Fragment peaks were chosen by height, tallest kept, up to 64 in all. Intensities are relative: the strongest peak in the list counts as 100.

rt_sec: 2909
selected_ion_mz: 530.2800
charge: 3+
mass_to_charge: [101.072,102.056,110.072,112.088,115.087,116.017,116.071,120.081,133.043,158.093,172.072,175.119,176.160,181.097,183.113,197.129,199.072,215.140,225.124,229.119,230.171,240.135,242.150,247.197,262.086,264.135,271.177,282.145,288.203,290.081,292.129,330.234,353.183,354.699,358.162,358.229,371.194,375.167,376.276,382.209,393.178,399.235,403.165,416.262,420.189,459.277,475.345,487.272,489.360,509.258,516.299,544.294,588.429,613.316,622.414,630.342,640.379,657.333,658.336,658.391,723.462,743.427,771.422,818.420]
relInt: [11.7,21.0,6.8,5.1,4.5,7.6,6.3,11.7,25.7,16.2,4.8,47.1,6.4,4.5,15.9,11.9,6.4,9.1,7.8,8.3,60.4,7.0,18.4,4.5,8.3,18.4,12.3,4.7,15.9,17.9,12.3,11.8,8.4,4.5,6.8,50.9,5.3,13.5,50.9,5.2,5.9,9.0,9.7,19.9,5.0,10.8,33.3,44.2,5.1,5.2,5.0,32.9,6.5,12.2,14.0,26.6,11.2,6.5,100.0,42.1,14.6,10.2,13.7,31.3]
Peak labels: b4 658.34; cleaved tag 230.17; b1 358.23; y1 175.12; b2 487.27; y5 658.39; b3 544.29; y6 818.42; a4 630.34; immonium C(cam) 133.04; immonium E 102.06; y3 416.26; int. LQ 242.15; int. C(cam)E 290.08; y1-NH3 158.09; y2 288.20; b5 771.42; y2-NH3 271.18; a1 330.23; immonium Q 101.07; y5-H2O 640.38; a2 459.28; a5 743.43; int. LC(cam)E 403.17; y3-NH3 399.24; int. ELQ-H2O 353.18; int. C(cam)E-CO 262.09; int. ELQ 371.19; immonium R-NH3 112.09; a3 516.30; int. GN 172.07
Possible identities: {"(tmt)-QEGNLC(cam)ELQIR": "90%"}
PTMs: a TMT 6/10/11-plex tag on the N-terminus and carbamidomethylation on C6
Elemental formula: C63[13C]4H114N19[15N]O22S
Calculated monoisotopic mass: 1587.8242 Da
Explained intensity: 67%
Bond coverage: 9 of 10
Species: Mus musculus

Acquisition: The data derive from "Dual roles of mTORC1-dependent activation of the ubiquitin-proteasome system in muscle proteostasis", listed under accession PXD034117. Species: Mus musculus. Sample conditions: material: skeletal muscle. The proteins underwent trypsin digestion. The instrument in this experiment was Q Exactive HF.